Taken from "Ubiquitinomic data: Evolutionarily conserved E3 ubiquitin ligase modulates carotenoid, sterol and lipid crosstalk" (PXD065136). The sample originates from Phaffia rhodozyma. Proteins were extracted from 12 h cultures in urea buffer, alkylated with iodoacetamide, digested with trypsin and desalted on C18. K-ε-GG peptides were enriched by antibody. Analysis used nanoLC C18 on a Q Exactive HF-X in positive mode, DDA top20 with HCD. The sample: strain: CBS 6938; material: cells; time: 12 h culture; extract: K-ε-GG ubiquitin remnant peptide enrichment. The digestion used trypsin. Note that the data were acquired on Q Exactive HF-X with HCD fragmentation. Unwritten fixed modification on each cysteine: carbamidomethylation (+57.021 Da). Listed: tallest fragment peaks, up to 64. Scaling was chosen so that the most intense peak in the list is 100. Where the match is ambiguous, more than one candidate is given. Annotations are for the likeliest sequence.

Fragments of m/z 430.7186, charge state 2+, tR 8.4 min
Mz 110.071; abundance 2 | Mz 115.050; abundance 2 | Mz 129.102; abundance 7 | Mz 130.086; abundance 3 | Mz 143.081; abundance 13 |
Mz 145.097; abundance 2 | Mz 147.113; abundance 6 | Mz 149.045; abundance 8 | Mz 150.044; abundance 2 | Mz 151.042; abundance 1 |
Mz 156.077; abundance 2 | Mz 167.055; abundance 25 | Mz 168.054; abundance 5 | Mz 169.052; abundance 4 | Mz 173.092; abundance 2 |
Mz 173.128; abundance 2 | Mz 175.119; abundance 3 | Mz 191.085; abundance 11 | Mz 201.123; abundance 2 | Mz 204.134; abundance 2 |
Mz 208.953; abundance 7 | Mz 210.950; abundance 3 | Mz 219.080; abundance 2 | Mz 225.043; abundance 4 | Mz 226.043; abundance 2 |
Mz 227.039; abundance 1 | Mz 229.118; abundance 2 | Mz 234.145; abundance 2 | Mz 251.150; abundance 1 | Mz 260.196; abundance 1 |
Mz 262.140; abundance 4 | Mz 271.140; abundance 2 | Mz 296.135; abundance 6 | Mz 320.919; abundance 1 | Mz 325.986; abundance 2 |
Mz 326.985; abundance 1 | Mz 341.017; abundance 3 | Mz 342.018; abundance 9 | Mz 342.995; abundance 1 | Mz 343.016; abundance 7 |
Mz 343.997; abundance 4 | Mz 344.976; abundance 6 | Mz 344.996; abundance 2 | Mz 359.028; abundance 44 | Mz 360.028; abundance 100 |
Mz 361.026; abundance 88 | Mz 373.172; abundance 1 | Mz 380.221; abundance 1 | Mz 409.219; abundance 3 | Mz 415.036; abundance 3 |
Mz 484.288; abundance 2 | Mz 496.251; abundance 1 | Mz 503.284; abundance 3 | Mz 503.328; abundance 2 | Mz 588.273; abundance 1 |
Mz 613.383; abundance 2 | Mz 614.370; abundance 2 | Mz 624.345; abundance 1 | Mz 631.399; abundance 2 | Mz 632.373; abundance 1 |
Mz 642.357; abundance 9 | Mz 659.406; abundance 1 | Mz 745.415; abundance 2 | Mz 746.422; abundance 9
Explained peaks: y1 = 147.113; y2 = 234.145; y4 = 484.288; y6 = 642.357; b2 = 219.080; y1-H2O = 129.102; y1-NH3 = 130.086; y6-H2O = 624.345; a2 = 191.085; imm(H) = 110.071
Proposed peptides:
  SMGTHISK | 0.90
Modifications: none
Chemical formula: C35H61N11O12S
Monoisotopic mass: 859.4222 Da
Mass error: +0.5 ppm
Share of listed intensity explained: 10%
Bonds covered: 4 of 7